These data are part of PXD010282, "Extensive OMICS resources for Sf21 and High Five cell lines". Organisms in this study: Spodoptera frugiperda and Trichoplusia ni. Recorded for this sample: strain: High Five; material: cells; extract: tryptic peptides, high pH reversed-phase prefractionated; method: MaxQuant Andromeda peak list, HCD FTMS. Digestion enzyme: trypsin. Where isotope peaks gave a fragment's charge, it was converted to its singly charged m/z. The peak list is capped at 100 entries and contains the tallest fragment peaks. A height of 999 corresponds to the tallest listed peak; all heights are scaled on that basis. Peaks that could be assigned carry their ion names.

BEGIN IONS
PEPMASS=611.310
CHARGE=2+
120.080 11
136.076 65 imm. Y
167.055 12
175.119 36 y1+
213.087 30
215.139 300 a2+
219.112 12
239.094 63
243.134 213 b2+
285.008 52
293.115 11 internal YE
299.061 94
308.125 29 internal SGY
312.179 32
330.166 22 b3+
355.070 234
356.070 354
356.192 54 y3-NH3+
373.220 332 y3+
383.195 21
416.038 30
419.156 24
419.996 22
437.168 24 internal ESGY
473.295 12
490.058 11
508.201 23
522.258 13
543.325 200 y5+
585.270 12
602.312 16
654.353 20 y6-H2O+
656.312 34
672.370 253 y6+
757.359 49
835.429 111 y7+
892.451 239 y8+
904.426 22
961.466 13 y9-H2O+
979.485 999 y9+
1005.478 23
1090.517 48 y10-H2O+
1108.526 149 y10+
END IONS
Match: LESGYEAVPTR - 99%
Modifications: none
Calculated mass: 1220.6037 Da
Backbone bonds with an ion: 8 of 10
Measured neutral mass: 1220.605 Da
Order not fixed by the main ion series: A7-V8, P9-T10